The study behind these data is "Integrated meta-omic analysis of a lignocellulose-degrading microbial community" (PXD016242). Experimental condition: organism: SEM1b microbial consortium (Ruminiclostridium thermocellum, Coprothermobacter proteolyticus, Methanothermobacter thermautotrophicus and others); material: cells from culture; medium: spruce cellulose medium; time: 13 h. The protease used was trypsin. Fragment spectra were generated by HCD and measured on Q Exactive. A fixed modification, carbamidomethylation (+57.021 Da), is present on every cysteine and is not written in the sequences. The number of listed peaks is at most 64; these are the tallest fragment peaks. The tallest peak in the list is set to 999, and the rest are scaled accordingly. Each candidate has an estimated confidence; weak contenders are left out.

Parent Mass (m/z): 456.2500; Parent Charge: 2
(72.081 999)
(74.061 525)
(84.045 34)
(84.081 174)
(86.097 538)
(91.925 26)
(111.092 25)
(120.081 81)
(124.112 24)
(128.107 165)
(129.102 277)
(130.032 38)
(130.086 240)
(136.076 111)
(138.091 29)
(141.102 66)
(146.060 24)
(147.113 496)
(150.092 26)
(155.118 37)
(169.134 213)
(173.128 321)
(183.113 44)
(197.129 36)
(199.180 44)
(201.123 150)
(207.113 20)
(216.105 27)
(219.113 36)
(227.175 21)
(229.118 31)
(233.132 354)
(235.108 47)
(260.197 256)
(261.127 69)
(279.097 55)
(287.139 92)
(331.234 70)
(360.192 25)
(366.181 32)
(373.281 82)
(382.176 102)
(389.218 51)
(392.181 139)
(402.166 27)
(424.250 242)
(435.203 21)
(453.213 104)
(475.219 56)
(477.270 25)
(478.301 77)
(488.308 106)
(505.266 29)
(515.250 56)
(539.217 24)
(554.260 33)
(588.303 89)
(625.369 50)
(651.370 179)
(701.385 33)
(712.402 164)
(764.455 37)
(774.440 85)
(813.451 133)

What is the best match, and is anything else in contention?
M[+15.9949]LYDLLK, probability 99%

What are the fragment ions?
86.097: immonium L/I, 147.113: y1, 233.132: a2, 129.102: y1-H2O, 260.197: y2, 424.250: precursor-CH4SO²⁺, 130.086: y1-NH3, 651.370: y5, 84.081: immonium K-NH3, 392.181: internal-LYD, 136.076: immonium Y, 488.308: y4, 588.303: b5-CH4SO, 373.281: y3, 261.127: b2, 475.219: b4-CH4SO, 764.455: y6, 197.129: b2-CH4SO, 701.385: b6-CH4SO, 505.266: internal-LYDL, 360.192: b3-CH4SO, 539.217: b4

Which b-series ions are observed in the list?
b2 and b4.